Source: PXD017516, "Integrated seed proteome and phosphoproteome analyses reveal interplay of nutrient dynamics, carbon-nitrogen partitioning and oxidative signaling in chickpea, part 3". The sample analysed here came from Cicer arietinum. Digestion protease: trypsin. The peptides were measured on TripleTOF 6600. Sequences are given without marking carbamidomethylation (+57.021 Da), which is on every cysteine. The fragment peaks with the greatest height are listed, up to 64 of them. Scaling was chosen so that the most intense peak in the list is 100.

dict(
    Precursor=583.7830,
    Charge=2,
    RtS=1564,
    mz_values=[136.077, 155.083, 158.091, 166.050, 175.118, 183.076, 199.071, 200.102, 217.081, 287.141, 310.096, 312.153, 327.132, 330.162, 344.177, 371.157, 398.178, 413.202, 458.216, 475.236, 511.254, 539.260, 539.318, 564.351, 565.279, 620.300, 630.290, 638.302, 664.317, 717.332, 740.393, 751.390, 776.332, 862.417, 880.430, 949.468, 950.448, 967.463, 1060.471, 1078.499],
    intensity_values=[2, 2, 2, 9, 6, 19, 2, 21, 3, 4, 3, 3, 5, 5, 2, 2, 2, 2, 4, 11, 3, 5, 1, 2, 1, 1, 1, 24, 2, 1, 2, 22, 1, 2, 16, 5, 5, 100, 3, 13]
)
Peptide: AQSELYNWR 99%
PTMs: none
Error: -0.1 ppm
Intensity explained: 82%
Backbone bonds with an ion: 6 of 8
Neutral mass: 1165.551 Da
Order not shown by the fragments: A1-Q2, N7-W8
Fragment annotation: y7 967.463, y4 638.302, y5 751.390, b2 200.102, b2-NH3 183.076, y6 880.430, y8-NH3 1078.499, y3 475.236, y1 175.118, y8-H2O^2+ 539.260, y7-NH3 950.448, y3-NH3 458.216, int SE 217.081, b5-H2O 511.254, Imm-Y 136.077, y1-NH3 158.091, int SE-H2O 199.071, y2-NH3 344.177, y6-H2O 862.417